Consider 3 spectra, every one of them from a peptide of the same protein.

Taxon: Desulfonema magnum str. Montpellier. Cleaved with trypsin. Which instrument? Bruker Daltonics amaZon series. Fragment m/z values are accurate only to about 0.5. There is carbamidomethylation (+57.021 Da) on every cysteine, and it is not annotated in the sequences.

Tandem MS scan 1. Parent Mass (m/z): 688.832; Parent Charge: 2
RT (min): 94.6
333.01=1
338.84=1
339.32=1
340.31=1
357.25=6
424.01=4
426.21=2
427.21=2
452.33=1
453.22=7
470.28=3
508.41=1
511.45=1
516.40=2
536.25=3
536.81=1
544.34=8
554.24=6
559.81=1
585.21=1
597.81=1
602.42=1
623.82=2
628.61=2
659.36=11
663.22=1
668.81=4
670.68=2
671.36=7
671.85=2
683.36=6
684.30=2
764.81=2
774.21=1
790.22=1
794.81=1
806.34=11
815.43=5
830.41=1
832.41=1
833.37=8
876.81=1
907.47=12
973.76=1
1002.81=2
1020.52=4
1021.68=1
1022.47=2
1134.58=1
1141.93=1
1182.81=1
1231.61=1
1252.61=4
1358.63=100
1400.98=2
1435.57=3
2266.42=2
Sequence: QDILTFDPNGEK - 99%
Marked peaks: b(3) = 357.25 | b(4)-H2O = 452.33 | b(4)-NH3 = 453.22 | b(4) = 470.28 | y(5) = 544.34 | b(5)-NH3 = 554.24 | y(6) = 659.36 | y(7) = 806.34 | b(7)-H2O = 815.43 | b(7) = 833.37 | y(8) = 907.47 | y(9) = 1020.52 | y(9) iso1 = 1021.68

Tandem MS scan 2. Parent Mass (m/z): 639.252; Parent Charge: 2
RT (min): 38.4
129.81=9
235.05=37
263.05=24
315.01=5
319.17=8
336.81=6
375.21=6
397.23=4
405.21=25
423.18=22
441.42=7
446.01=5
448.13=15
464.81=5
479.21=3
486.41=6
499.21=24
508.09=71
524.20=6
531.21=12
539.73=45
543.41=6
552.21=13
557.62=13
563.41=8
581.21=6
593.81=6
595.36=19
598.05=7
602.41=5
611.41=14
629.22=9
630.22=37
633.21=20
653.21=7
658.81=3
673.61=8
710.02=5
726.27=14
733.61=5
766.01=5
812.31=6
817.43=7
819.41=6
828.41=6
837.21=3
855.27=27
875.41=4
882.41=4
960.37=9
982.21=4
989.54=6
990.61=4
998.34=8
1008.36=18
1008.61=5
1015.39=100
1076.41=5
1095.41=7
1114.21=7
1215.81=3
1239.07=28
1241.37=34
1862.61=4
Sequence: YVCEDYEDGK - 99%
Marked peaks: a(2) = 235.05 | b(2) = 263.05 | y(3) = 319.17 | b(3)-H2O = 405.21 | b(3) = 423.18 | y(4) = 448.13 | y(8)-H2O++ = 499.21 | y(8)++ = 508.09 | a(4) = 524.20 | b(4) = 552.21 | y(9)++ = 557.62 | y(5) = 611.41 | precursor-H2O++ = 630.22 | y(6) = 726.27 | b(6)-H2O = 812.31 | y(7)-H2O = 837.21 | y(7) = 855.27 | y(8)-NH3 = 998.34 | y(8) = 1015.39

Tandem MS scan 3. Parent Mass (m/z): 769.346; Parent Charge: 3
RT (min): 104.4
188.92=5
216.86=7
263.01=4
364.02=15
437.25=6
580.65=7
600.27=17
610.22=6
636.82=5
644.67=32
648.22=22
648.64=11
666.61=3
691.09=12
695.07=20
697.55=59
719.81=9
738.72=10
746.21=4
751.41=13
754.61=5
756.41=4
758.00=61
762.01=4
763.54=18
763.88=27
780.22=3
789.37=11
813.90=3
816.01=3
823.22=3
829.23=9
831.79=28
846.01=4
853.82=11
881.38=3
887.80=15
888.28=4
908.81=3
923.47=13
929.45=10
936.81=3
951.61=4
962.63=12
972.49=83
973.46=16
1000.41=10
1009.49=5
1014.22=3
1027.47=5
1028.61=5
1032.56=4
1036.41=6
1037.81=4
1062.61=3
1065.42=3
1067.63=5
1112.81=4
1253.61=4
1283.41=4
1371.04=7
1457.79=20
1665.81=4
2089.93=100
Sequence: SEFPALEEDQKDSTEYFDR - 99%
Marked peaks: b(3) = 364.02 | y(3) = 437.25 | y(9)++ = 580.65 | y(4) = 600.27 | y(10)++ = 644.67 | y(16)+++ = 648.64 | b(12)++ = 695.07 | y(17)+++ = 697.55 | b(13)++ = 738.72 | b(7)-H2O = 756.41 | y(12)-H2O++ = 758.00 | precursor-H2O+++ = 763.54 | b(14)++ = 789.37 | y(13)++ = 831.79 | b(15)++ = 853.82 | y(14)++ = 887.80 | y(15)++ = 923.47 | y(8) = 1032.56 | y(17)-H2O++ = 1036.41 | y(17) = 2089.93

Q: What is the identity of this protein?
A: Quinone interacting membrane bound oxidoreductase, subunit B (qmoB, A0A975BTP3).

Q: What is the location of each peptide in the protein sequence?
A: SEFPALEEDQKDSTEYFDR (98-116), QDILTFDPNGEK (287-298), YVCEDYEDGK (388-397).

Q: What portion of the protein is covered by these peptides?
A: 41 of its 778 residues (5%).